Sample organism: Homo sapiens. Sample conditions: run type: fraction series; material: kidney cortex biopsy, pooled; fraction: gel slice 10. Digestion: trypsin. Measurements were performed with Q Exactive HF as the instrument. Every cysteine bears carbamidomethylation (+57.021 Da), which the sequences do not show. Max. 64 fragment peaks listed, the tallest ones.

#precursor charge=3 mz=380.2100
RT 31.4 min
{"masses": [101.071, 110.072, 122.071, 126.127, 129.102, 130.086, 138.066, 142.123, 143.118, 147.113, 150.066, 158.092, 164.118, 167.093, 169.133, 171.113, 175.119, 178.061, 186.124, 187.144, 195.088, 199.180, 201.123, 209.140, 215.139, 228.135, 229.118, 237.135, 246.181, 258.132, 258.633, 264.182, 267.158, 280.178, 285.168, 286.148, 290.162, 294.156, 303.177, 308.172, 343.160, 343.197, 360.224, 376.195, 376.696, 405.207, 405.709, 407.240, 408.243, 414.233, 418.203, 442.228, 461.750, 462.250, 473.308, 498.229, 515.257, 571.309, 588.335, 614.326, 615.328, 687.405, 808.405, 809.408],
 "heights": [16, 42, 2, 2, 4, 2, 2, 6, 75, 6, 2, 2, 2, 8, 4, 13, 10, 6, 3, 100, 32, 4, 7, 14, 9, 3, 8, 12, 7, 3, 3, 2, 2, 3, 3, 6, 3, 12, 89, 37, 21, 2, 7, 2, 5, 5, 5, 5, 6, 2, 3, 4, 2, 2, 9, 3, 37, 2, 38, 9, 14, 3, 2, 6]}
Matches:
1. GKGTIFM(ox)GRR (confidence 0.90)
Modifications: oxidation on M7
Calculated monoisotopic mass: 1137.6077 Da
Intensity explained: 3%
Observed mass: 1137.608 Da
Residues whose order the peaks leave open: G1-K2, G3-M7
Marked peaks: y1 +R = 175.119, b2 +GK = 186.124, b7++ = 376.195, b8 +G = 808.405, y1-NH3 = 158.092